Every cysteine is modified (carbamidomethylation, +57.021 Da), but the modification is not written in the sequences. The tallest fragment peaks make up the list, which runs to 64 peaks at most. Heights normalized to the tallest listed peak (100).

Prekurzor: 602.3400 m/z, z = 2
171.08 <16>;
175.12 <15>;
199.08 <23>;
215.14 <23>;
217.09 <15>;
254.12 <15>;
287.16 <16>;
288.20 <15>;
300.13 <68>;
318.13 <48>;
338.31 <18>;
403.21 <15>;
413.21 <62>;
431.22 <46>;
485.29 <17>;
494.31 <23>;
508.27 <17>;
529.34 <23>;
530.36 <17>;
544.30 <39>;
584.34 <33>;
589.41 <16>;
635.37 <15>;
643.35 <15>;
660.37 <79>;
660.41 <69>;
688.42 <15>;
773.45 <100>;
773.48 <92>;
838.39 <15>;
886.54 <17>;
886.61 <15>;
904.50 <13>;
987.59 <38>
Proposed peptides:
* DTTLIMQLLR: near certain
Modifications: none; Cleavages seen: 6 of 9; Neutral mass: 1202.665 Da
Annotated peaks:
171.08 <16> [n/a];
175.12 <15> [y1];
199.08 <23> [n/a];
215.14 <23> [n/a];
217.09 <15> [b2];
254.12 <15> [n/a];
287.16 <16> [n/a];
288.20 <15> [n/a];
300.13 <68> [n/a];
318.13 <48> [b3];
338.31 <18> [n/a];
403.21 <15> [n/a];
413.21 <62> [b4-H2O];
431.22 <46> [n/a];
485.29 <17> [n/a];
494.31 <23> [y8++];
508.27 <17> [n/a];
529.34 <23> [y4];
530.36 <17> [n/a];
544.30 <39> [b5];
584.34 <33> [n/a];
589.41 <16> [n/a];
635.37 <15> [n/a];
643.35 <15> [y5-NH3];
660.37 <79> [n/a];
660.41 <69> [n/a];
688.42 <15> [n/a];
773.45 <100> [n/a];
773.48 <92> [y6];
838.39 <15> [n/a];
886.54 <17> [y7];
886.61 <15> [n/a];
904.50 <13> [n/a];
987.59 <38> [y8]

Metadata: Source organism: Opisthorchis viverrini. The sample: material: extracellular vesicles pelleting at 15,000 g (microvesicles); extract: EV cargo (luminal) proteins. Proteolysis: trypsin. Mass spectrometer used: TripleTOF 6600.